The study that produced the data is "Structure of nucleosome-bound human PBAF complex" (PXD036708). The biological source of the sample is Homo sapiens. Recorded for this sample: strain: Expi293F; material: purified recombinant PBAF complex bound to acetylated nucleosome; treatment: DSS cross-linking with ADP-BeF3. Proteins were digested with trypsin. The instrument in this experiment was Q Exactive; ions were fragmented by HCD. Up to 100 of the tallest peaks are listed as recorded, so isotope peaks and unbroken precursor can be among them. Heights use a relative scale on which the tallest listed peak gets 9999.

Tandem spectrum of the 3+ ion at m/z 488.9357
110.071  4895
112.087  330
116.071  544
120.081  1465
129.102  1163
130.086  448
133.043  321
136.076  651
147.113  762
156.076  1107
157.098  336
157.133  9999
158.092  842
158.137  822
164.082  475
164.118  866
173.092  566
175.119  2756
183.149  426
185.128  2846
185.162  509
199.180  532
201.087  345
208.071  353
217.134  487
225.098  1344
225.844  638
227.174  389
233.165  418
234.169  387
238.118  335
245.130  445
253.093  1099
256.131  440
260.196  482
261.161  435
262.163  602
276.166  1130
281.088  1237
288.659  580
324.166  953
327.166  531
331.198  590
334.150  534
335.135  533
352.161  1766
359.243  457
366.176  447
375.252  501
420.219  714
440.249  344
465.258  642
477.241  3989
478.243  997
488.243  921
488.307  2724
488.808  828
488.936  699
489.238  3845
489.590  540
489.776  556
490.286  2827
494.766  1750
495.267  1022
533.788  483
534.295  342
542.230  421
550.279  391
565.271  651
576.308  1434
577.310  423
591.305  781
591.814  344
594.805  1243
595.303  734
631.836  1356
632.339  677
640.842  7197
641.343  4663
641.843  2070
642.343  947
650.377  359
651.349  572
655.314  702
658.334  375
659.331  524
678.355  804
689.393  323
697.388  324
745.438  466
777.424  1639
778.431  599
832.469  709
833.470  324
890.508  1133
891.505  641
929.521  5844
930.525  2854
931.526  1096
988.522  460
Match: AIVN(+0.98)HPSAALMALR
Confidence: 99%
Also possible: none in contention
Elemental formula: C64H109N19O18S; Monoisotopic mass: 1463.7919 Da; Bonds covered: 9 of 13
Fragment assignments:
110.07: H immonium
112.09: R-NH3 immonium
157.13: a2
158.09: y1-NH3
158.14: a2 iso1
175.12: y1
185.13: b2
217.13: LM-CO internal
225.10: N(+0.98)H-CO internal
238.12: PSA-H2O internal
245.13: LM internal
253.09: N(+0.98)H internal
256.13: PSA internal
327.17: PSAA internal
352.16: VN(+0.98)H internal
359.24: y3
440.25: PSAAL internal
465.26: y9++
488.94: parent+++
533.79: y10++
534.30: y10++ iso1
591.31: y11++
631.84: y12-H2O++
632.34: y12-H2O++ iso1
640.84: y12++
641.34: y12++ iso1
641.84: y12++ iso2
642.34: y12++ iso3
697.39: y13++
745.44: y7
832.47: y8
833.47: y8 iso1
929.52: y9
930.53: y9 iso1
931.53: y9 iso2